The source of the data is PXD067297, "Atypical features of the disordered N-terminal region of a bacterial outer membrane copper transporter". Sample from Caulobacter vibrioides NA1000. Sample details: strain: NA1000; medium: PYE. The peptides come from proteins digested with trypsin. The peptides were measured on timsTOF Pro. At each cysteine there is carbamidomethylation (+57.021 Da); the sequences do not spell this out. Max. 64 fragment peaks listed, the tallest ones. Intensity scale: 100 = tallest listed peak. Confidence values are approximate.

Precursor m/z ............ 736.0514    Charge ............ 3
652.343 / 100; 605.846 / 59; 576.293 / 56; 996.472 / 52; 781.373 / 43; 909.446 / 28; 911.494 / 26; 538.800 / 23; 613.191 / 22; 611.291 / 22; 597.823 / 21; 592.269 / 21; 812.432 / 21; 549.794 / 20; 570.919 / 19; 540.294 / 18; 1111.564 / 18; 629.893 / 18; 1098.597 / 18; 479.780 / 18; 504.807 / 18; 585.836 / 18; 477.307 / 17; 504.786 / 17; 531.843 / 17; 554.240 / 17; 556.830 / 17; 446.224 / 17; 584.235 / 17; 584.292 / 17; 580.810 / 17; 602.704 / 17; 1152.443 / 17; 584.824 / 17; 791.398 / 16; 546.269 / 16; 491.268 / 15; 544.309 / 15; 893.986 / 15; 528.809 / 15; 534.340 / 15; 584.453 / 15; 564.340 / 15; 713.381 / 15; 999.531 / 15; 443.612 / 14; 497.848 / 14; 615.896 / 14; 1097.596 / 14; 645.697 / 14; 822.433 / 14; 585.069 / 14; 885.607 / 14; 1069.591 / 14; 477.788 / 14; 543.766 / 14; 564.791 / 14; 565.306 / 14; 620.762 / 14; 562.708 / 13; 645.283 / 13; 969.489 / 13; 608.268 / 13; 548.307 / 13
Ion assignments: 446.224: y7-H2O++, 540.294: b11-H2O++, 546.269: y9-H2O++, 565.306: y4+, 605.846: b12++, 652.343: y5+, 713.381: b14++, 781.373: y6+, 812.432: b8+, 909.446: y7+, 911.494: b9+, 996.472: y8+, 1097.596: b11+, 1098.597: b11+ isotope
Possible peptides: {"RLSETPGAVSVISQESYINR": "highly likely"}
Modifications: none; Formula: C94H156N28O33; Calculated monoisotopic mass: 2205.1390 Da; Intensity explained: 34%; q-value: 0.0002; Order not fixed by the main ion series: R1-A8, S10-V11, Y17-R20